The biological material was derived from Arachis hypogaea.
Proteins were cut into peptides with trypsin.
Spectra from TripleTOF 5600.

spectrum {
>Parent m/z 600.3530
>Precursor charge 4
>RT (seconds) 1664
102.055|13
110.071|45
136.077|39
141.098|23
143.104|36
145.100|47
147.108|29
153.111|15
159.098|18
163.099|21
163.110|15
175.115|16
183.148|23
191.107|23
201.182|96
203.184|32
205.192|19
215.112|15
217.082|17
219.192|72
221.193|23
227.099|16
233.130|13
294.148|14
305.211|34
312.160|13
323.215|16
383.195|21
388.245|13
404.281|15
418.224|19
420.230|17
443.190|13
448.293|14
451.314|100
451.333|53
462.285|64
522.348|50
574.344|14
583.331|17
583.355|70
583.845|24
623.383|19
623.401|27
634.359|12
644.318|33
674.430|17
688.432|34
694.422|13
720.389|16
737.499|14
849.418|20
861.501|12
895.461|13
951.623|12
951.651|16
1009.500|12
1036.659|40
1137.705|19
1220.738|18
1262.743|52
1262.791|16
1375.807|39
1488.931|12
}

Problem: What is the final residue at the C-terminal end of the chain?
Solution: It is lysine (K).

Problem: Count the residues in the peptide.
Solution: Residues: 14.

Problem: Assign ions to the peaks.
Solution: 451.314: y1, 522.348: y2, 623.401: y3, 694.422: y4, 737.499: b1, 462.285: b3++, 1036.659: b4, 583.355: b5++, 1262.743: b6, 1375.807: b7, 688.432: b7++, 1488.931: b8, 574.344: b5-H2O++, 102.055: immonium E, 305.211: whole tag

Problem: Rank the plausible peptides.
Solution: [iTRAQ8plex]-K[iTRAQ8plex]GELEPLLSEATAK[iTRAQ8plex]
ID confidence: 90%
Also possible: none found

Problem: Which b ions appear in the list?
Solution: b1, b3, b4, b5, b6, b7 and b8.

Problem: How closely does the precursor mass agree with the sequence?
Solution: The calculated m/z equals 600.3635; accordingly, the error equals -17.4 ppm.

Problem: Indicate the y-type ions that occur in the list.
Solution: y1, y2, y3 and y4.

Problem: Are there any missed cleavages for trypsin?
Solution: It contains 1, located after K1.